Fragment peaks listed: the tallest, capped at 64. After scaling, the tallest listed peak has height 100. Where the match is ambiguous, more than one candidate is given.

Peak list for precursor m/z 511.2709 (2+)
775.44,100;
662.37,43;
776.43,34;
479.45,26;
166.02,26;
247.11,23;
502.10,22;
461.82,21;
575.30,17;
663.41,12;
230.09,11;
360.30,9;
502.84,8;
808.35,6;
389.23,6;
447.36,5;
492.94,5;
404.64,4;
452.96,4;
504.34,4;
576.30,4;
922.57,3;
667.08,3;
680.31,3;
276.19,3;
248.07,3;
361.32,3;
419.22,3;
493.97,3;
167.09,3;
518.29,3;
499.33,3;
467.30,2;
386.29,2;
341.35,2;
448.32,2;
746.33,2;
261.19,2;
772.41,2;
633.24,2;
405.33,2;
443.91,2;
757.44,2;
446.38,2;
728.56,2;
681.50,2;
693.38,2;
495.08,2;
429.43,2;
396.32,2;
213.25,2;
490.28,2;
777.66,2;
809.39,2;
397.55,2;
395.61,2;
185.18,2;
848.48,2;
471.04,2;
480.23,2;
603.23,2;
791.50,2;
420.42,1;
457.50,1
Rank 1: VM[Oxidation]LSGEITR [0.99]
Mods: oxidation on M2
Error: -0.1 ppm
Explained intensity: 69%
Ions assigned: y2 (276.19); y3 (389.23); y4 (518.29); y5 (575.30); y6 (662.37); y7 (775.44); y8 (922.57); y8^2 (461.82); b2 (247.11); b3 (360.30); b4 (447.36); b5 (504.34); b6 (633.24); b7 (746.33); b2-NH3 (230.09); a4 (419.22); prec-H2O^2 (502.10); b3 13C (361.32); y5 13C (576.30); y6 13C (663.41); y7 13C (776.43)

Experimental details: Species in the dataset: Bathymodiolus thermophilus and Bathymodiolus azoricus. Recorded for this sample: material: gill tissue. The digesting enzyme was trypsin. Fragments were measured at unit resolution, so match them within 0.5 m/z.